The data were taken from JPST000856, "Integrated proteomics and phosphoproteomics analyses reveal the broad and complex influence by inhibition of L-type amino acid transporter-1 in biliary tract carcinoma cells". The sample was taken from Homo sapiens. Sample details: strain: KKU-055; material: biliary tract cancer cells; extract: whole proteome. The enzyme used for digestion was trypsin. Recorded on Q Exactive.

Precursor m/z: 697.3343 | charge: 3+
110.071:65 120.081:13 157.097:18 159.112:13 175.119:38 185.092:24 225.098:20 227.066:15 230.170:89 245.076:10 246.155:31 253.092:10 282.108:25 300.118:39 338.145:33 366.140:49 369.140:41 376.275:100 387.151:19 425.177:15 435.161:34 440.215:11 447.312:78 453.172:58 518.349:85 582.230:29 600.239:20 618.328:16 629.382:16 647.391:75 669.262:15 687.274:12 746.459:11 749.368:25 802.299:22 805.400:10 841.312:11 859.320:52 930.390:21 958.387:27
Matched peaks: y1 at 376.275, cleaved tag at 230.170, y3 at 518.349, y2 at 447.312, y4 at 647.391, imm. H at 110.071, b4 at 453.172, b8 at 859.320, b3 at 366.140, internal PSD at 300.118, b4-18 at 435.161, a3 at 338.145, b5-18 at 582.230, b9 at 958.387, internal PSD-18 at 282.108, internal PS at 185.092, b7 at 802.299, a9 at 930.390, internal HS at 225.098, b5 at 600.239, internal PSDS at 387.151, internal GV at 157.097, y4-18 at 629.382, a4 at 425.177, b6-18 at 669.262, imm. F at 120.081, b6 at 687.274, y5 at 746.459, b8-18 at 841.312, internal DH at 253.092
Top hit: (ac)-ADHSFSDGVPSDSVEAAK(tmt)
Match confidence: very strong, 99%
Close rivals: nothing close
PTMs: acetylation on the N-terminus and a TMT 6/10/11-plex tag on K18; Theoretical neutral mass: 2088.9803 Da; Precursor error: +0.4 ppm; Cleavages seen: 12 of 17; Order taken from the database: A1-H3, P10-S13